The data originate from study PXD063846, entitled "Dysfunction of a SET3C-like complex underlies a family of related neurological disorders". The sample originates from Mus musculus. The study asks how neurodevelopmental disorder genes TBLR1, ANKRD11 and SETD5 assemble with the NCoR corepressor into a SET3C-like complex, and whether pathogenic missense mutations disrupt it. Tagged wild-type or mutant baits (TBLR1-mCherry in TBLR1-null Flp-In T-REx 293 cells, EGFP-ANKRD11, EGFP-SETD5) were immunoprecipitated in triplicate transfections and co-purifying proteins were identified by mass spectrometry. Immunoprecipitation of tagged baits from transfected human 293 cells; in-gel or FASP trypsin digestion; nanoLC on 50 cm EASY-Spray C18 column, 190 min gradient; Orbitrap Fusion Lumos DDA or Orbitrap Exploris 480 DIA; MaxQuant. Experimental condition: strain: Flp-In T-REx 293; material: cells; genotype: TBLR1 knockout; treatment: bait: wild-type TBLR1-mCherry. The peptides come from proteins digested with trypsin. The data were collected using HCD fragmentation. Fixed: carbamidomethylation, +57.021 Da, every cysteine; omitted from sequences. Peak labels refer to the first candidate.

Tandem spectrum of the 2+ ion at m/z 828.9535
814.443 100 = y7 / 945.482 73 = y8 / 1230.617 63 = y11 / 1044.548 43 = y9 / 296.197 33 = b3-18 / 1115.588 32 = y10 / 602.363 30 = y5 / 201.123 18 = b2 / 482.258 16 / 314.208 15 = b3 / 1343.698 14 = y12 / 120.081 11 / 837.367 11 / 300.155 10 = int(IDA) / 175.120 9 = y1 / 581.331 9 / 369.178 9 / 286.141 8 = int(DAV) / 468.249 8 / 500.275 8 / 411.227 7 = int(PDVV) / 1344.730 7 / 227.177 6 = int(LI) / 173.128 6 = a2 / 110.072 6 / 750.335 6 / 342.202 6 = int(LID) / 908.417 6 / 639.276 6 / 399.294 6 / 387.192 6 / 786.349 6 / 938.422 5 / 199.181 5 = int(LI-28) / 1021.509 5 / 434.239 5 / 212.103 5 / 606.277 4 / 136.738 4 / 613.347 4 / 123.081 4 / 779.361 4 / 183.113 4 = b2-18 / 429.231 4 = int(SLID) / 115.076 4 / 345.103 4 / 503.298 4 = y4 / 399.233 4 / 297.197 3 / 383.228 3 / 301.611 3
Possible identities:
  LSLIDAVMPDVVQTR	high, 99%
Calculated mass: 1655.8916 Da
Backbone bonds with an ion: 10 of 14
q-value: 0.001
Precursor neutral mass: 1655.892 Da